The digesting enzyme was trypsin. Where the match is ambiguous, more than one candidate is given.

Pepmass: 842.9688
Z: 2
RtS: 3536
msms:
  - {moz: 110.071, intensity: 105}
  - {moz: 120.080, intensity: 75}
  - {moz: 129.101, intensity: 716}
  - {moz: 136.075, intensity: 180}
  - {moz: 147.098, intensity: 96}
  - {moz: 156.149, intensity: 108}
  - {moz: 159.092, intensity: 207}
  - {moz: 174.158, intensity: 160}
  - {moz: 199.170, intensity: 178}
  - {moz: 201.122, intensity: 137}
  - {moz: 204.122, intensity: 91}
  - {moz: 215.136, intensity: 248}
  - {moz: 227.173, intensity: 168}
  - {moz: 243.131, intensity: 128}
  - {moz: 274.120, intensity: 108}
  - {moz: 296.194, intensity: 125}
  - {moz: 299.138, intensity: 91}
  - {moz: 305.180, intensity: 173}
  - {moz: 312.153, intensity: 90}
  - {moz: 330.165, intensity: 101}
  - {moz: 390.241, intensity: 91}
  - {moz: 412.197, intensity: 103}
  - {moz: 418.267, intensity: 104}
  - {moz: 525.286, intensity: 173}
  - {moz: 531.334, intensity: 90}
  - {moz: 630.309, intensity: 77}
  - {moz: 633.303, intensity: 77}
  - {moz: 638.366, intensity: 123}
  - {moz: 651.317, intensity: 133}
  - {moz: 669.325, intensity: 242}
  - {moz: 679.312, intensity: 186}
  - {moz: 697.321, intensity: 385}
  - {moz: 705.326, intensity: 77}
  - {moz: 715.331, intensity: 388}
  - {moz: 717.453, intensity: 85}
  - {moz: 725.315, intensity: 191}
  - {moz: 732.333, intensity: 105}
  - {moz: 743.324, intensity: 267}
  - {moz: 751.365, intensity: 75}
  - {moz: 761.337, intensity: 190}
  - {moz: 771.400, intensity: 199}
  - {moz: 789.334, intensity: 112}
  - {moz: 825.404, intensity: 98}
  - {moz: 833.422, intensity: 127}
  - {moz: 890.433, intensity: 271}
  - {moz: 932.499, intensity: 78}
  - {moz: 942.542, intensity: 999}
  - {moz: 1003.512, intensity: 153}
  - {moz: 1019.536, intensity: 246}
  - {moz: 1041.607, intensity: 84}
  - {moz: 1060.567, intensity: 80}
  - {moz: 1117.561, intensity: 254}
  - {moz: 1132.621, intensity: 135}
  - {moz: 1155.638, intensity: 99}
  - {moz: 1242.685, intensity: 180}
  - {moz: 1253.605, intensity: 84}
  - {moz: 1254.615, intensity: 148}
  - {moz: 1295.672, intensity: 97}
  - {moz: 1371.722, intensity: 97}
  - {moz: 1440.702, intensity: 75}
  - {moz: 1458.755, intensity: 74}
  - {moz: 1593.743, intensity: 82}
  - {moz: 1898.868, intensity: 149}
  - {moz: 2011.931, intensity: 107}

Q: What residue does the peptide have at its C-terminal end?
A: The residue is lysine (K).

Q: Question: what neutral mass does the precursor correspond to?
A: It is 1683.923 Da, since (m/z − 1.00728) × 2 gives that value.

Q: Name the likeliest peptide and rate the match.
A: ISLESNVPQWLITGK
How sure: confident, 99%

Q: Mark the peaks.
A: 129.101 y(1)-18, 159.092 immonium W, 201.122 b(2), 296.194 b(3)-18, 305.180 y(3), 412.197 internal-PQW, 418.267 y(4), 638.366 internal-PQWLI, 942.542 y(8), 1041.607 y(9), 1155.638 y(10), 1242.685 y(11), 1371.722 y(12)
Probably mixed in: ELSWIDVEDWHNLGGSEIGTNR, charge 3, m/z 843.07; its peaks: 243.131 b(2), 330.165 b(3), 890.433 y(9), 1003.512 y(10), 1117.561 y(11), 1254.615 y(12), 1440.702 y(13), 1898.868 y(17), 2011.931 y(18)